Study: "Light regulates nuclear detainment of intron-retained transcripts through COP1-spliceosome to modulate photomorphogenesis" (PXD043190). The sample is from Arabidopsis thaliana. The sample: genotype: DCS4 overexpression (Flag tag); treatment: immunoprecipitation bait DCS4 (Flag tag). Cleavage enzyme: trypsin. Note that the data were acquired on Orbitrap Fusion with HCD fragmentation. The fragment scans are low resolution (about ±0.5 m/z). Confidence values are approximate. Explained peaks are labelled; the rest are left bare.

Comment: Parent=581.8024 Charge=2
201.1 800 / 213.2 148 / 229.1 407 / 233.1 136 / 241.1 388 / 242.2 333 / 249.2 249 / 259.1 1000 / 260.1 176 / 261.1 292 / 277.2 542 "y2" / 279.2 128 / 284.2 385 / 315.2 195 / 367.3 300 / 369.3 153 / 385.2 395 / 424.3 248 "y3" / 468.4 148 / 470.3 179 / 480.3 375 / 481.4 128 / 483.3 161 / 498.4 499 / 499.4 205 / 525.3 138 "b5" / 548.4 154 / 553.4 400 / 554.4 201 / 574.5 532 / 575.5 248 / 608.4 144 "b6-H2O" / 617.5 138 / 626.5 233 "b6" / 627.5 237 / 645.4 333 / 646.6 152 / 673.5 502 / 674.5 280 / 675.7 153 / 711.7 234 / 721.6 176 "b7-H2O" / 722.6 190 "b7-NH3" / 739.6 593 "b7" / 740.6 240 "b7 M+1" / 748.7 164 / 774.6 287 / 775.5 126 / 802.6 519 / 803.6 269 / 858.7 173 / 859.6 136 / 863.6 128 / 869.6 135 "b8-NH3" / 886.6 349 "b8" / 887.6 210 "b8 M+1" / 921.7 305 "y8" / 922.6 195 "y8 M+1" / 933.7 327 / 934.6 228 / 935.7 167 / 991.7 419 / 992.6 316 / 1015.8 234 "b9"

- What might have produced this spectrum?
  KLPGETIFEE
Confidence: 99%

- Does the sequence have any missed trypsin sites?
  The sequence shows 1: after K1.

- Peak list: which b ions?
  b5, b6, b7, b8 and b9.

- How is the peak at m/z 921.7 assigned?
  That peak, m/z 921.7, is y8: the last 8 residues (PGETIFEE), charge 1+.

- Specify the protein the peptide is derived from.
  Adenine phosphoribosyltransferase 3 (APT3, Q9SUW2), residues 94 to 103 (other genes whose proteins hold it: 2).